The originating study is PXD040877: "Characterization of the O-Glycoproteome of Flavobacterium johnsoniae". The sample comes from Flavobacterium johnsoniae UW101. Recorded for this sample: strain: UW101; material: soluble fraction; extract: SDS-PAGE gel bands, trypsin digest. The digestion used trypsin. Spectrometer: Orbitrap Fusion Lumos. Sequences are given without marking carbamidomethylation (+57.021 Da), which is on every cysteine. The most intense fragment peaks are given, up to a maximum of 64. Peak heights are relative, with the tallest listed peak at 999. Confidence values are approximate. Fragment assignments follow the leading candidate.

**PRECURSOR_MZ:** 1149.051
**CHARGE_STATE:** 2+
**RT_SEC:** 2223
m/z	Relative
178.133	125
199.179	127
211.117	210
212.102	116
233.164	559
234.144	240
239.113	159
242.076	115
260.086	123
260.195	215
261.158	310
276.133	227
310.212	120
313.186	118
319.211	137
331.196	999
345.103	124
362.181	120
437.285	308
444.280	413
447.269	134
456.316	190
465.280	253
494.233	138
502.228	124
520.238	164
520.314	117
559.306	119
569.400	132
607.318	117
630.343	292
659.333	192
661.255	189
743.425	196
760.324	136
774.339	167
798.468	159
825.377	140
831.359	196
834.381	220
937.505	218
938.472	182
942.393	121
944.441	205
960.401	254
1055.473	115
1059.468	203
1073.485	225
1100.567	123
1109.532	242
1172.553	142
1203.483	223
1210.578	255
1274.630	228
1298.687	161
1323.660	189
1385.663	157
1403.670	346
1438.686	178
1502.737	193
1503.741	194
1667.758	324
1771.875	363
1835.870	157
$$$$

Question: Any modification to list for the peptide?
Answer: Negative.

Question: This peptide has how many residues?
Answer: 21 residues.

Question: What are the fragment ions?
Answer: y2 234.144, y3 331.196, y4 444.280, y5 559.306, y6 630.343, y7 743.425, y9 937.505, y10 1100.567, y12 1274.630, y13 1403.670, y14 1502.737, b2 261.158, b5 520.238, b15 1667.758, b15 2+ 834.381, y3-H2O 313.186, y13-H2O 1385.663, b5-H2O 502.228, b15-H2O 2+ 825.377, a2 233.164, internal GSD-H2O 242.076, internal GSD 260.086, internal FQ 276.133, y14 isotope 1503.741

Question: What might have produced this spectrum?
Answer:
1. FLGSDFQVESSYGHIADLPSK (99%)

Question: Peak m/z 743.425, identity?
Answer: m/z 743.425 corresponds to y7, i.e. the last 7 residues (IADLPSK), charge 1+.

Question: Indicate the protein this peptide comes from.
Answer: DNA topoisomerase 1 (topA, A5FIU3), residues 20 to 40.

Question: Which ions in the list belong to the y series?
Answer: y2, y3, y4, y5, y6, y7, y9, y10, y12, y13 and y14.